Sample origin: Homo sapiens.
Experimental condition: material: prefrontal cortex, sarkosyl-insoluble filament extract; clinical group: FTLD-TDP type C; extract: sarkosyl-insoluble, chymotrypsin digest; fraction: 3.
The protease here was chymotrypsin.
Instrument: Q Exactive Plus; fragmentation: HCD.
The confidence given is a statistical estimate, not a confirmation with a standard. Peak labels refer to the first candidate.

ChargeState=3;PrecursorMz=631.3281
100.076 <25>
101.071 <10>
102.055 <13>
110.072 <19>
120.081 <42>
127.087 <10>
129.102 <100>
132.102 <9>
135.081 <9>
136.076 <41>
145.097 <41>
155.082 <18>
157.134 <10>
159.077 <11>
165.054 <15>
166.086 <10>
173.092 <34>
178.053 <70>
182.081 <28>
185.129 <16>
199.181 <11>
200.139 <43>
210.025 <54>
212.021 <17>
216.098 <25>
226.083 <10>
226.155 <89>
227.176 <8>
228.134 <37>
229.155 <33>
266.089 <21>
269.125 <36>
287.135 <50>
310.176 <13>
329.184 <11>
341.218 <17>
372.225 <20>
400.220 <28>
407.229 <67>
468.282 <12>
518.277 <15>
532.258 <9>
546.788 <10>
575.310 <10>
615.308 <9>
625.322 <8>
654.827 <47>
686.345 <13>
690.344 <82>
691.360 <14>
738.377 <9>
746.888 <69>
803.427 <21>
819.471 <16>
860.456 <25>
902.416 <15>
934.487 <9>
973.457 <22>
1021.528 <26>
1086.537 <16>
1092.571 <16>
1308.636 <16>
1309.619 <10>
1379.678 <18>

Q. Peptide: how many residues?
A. The peptide has 18 residues.

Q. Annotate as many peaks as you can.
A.
182.081  y1
310.176  y2
407.229  y3
819.471  y7
1021.528  y9
1092.571  y10
546.788  y10++
1308.636  y12
654.827  y12++
1379.678  y13
690.344  y13++
746.888  y14++
803.427  y15++
860.456  y16++
173.092  b2
287.135  b3
400.220  b4
738.377  y14-NH3++
155.082  b2-H2O
269.125  b3-H2O
145.097  a2
372.225  a4
625.322  p-H2O+++
157.134  internal-LA-CO
159.077  internal-AS
185.129  internal-LA
199.181  internal-LL-CO
200.139  internal-NL-CO
216.098  internal-TN
226.155  internal-PK
227.176  internal-LL
228.134  internal-NL
329.184  internal-TNL
341.218  internal-NLL
102.055  imm(E)
136.076  imm(Y)

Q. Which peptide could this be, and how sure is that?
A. ATNLLASEASDKGNLPKY - confident, 99%

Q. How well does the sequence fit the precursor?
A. The calculated m/z is 631.3302, so the error is -3.3 ppm.

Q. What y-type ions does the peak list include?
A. y1, y2, y3, y7, y9, y10, y12, y13, y14, y15 and y16.